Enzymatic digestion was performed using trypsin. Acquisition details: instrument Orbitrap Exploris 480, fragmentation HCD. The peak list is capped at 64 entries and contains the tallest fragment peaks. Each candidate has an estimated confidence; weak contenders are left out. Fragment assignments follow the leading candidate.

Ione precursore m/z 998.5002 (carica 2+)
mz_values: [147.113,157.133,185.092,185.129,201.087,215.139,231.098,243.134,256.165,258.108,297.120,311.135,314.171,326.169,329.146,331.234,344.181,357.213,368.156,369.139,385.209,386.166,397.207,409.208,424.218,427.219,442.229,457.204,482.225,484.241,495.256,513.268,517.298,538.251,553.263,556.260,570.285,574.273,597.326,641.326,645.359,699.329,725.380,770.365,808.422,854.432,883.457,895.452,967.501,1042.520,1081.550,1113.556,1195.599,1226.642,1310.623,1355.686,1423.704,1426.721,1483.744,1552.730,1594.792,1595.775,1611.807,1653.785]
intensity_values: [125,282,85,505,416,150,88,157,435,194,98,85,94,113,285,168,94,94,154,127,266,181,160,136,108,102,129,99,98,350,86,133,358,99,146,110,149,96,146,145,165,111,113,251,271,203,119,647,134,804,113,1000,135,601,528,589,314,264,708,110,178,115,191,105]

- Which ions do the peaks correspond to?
  147.113  y1 +K
331.234  y3 +AL
517.298  y5 +GE
645.359  y6 +Q
808.422  y7 +Y
895.452  y8 +S
1042.520  y9 +F
1113.556  y10 +A
1226.642  y11 +L
1355.686  y12 +E
1426.721  y13 +A
1483.744  y14 +G
1611.807  y15 +Q
185.129  b2 +AL
256.165  b3 +A
385.209  b4 +E
513.268  b5 +Q
570.285  b6 +G
641.326  b7 +A
770.365  b8 +E
883.457  b9 +L
495.256  b5-H2O
553.263  b6-NH3
157.133  a2
357.213  a4
201.087  AE internal
215.139  EL-CO internal
243.134  EL internal
258.108  EQ internal
311.135  AEQ-H2O internal
314.171  LAE internal
329.146  AEQ internal
386.166  AEQG internal
442.229  LAEQ internal

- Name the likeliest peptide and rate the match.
  ALAEQGAELAFSYQGEALK 99%

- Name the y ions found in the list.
  y1, y3, y5, y6, y7, y8, y9, y10, y11, y12, y13, y14 and y15.